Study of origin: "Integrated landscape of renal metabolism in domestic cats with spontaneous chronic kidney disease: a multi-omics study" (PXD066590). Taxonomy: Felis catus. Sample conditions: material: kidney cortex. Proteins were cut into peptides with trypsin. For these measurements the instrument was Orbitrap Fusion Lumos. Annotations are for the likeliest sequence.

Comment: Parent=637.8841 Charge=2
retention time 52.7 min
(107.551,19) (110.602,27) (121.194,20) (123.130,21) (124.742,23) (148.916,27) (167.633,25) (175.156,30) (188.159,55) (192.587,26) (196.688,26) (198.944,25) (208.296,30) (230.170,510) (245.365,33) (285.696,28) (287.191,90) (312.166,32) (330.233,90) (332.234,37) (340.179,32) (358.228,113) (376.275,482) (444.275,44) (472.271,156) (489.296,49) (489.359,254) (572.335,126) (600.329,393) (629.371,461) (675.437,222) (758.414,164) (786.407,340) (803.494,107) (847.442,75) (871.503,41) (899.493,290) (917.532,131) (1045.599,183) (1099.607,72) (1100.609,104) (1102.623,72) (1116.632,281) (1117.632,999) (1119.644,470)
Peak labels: 376.275 -> y1 +K[TMT6plex]; 489.359 -> y2 +I; 675.437 -> y3 +W; 803.494 -> y4 +Q; 917.532 -> y5 +N; 287.191 -> b1 +[TMT6plex]-G; 358.228 -> b2 +A; 472.271 -> b3 +N; 600.329 -> b4 +Q; 786.407 -> b5 +W; 899.493 -> b6 +I; 330.233 -> a2; 444.275 -> a3; 572.335 -> a4; 758.414 -> a5; 629.371 -> precursor-NH3^2; 230.170 -> cleaved tag
Top candidate: [TMT6plex]-GANQWIK[TMT6plex]
P(correct): 99%
Lower-ranked matches: none
Modified residues: a TMT 6/10/11-plex tag on the N-terminus and a TMT 6/10/11-plex tag on K7
Error: -0.9 ppm
Matched intensity: 58%
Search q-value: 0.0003
Source protein: Pyruvate dehydrogenase E1 component subunit alpha (PDHA1, A0ABI7VXN4)
Precursor neutral mass: 1273.754 Da
Order taken from the database: none